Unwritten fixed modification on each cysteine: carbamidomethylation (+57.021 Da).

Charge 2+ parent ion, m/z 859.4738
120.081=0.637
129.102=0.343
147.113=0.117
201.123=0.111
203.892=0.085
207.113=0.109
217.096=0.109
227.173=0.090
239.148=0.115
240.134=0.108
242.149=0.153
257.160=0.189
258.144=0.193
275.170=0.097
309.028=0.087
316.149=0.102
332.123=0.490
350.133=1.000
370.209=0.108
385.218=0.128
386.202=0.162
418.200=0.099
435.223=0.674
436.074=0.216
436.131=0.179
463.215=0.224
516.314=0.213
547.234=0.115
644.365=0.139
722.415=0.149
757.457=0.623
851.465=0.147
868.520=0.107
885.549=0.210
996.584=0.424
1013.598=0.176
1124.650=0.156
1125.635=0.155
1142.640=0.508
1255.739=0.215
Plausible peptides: {"FSDIIEQKLQLQQK": 0.99}
Mods: none
Elemental formula: C77H128N20O24
Error: -4.6 ppm
Precursor neutral mass: 1716.933 Da
Assigned peaks: 120.081 -> imm. F, 129.102 -> y1-H2O, 147.113 -> y1, 207.113 -> a2, 217.096 -> b2-H2O, 227.173 -> internal II, 242.149 -> internal LQ, 257.160 -> y2-H2O, 258.144 -> y2-NH3, 275.170 -> y2, 316.149 -> internal SDI, 332.123 -> b3-H2O, 350.133 -> b3, 370.209 -> internal QLQ, 385.218 -> y3-H2O, 386.202 -> y3-NH3, 435.223 -> a4, 463.215 -> b4, 516.314 -> y4, 644.365 -> y5, 757.457 -> y6, 868.520 -> y7-NH3, 885.549 -> y7, 996.584 -> y8-NH3, 1013.598 -> y8, 1124.650 -> y9-H2O, 1125.635 -> y9-NH3, 1142.640 -> y9, 1255.739 -> y10

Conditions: Origin (species): Homo sapiens. enzyme=trypsin. These are HCD spectra.